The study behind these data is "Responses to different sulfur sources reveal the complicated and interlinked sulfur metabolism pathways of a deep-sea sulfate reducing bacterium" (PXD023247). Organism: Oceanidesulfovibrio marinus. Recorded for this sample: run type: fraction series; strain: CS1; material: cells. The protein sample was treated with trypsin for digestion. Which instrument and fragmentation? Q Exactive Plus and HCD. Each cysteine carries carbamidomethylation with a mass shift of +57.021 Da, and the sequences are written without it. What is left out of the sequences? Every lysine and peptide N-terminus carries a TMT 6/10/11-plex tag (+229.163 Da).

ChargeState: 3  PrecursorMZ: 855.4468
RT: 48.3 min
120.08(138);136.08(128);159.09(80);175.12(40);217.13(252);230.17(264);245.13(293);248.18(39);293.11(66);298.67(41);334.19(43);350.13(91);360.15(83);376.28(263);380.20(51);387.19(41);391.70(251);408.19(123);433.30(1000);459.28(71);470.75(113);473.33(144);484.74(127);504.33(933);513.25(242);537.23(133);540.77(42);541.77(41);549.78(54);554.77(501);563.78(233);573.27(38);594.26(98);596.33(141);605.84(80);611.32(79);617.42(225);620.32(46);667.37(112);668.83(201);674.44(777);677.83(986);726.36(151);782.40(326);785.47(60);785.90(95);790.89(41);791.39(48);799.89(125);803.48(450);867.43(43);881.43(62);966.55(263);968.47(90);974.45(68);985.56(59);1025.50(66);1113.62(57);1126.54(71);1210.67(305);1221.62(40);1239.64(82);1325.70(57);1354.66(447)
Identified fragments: 433.30 y(2), 677.83 b(10)++, 504.33 y(3), 674.44 y(5), 554.77 b(8)-H2O++, 803.48 y(6), 1354.66 b(10), 782.40 b(5), 1210.67 y(9), 245.13 internal-PF, 230.17 cleaved tag, 376.28 y(1), 966.55 y(7), 217.13 internal-PF-CO, 391.70 b(5)++, 513.25 b(7)++, 563.78 b(8)++, 617.42 y(4), 668.83 b(10)-H2O++, 726.36 b(11)++, 596.33 b(3), 120.08 Imm-F, 537.23 internal-PFYE, 136.08 Imm-Y, 484.74 b(6)++, 799.89 b(12)++, 408.19 internal-PFY, 667.37 b(4), 594.26 internal-PFYEG, 350.13 internal-YEG, 968.47 b(6), 360.15 internal-DPF, 1239.64 b(9), 605.84 y(9)++, 159.09 Imm-W, 611.32 b(9)-H2O++, 1126.54 b(8), 459.28 b(2), 974.45 b(15)++, 293.11 internal-YE, 1025.50 b(7), 881.43 b(13)++, 785.47 y(6)-H2O, 1325.70 y(10), 1113.62 y(8), 791.39 b(12)-NH3++, 620.32 b(9)++, 334.19 b(4)++, 387.19 internal-GTLD, 790.89 b(12)-H2O++, 298.67 b(3)++, 1221.62 b(9)-H2O
Putative peptide: TQHADWGTLDPFYEGLAGK
Assignment confidence: high
Also possible: n/a
Modifications: only the fixed ones | Chemical formula: C112[13C]8H176N26[15N]2O34 | Calculated mass: 2563.3113 Da | Explained intensity: 94% | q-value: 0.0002 | Protein's organism: Oceanidesulfovibrio marinus | Observed mass: 2563.319 Da | Order not fixed by the main ion series: T1-Q2